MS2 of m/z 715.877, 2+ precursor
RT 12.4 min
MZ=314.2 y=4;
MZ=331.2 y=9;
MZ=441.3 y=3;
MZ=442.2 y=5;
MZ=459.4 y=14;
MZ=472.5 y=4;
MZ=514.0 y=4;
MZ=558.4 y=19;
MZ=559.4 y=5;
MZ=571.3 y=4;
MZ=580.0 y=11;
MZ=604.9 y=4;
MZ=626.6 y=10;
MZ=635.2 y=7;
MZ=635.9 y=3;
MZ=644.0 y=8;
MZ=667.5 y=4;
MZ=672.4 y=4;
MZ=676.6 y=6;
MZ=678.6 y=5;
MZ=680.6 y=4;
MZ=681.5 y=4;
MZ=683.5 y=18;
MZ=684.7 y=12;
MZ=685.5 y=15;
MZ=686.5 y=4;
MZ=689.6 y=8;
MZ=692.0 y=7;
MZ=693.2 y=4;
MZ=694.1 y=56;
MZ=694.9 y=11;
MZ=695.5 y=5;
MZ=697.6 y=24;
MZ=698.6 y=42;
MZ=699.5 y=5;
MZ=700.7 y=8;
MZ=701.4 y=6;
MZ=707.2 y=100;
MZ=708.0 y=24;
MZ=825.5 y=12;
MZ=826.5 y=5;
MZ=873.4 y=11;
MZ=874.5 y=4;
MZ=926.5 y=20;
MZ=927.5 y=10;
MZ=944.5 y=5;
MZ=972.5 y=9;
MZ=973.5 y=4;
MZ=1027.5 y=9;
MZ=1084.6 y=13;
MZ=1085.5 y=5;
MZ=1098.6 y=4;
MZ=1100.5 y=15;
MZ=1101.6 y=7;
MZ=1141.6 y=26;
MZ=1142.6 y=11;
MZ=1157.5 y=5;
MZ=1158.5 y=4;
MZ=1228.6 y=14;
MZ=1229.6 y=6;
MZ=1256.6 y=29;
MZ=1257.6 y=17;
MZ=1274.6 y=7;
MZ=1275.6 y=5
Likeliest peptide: GSQGGTTQRVQGVR (prob. 99%)
Mods: none
Explained intensity: 55%
Assignments:
mz,ion
314.2,y3-NH3
331.2,y3
441.3,y4-H2O
442.2,y4-NH3
459.4,y4
472.5,y8^2
558.4,y5
559.4,y5 iso1
571.3,b7-H2O
580.0,y11^2
644.0,y12^2
707.2,parent-H2O^2
825.5,y7-NH3
826.5,y7-NH3 iso1
873.4,b9
874.5,b9 iso1
926.5,y8-NH3
927.5,y8-NH3 iso1
944.5,a10
972.5,b10
973.5,b10 iso1
1027.5,y9-NH3
1084.6,y10-NH3
1085.5,y10-NH3 iso1
1100.5,b11
1141.6,y11-NH3
1142.6,y11-NH3 iso1
1157.5,b12
1158.5,b12 iso1
1228.6,a13
1256.6,b13
1257.6,b13 iso1

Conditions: Sample details: run type: standard; material: synthetic tryptic peptide pool. Mass spectrometer Orbitrap Fusion ETD, fragmentation CID. MS2 resolution: low (0.5 m/z tolerance). Origin: chemical peptide synthesis.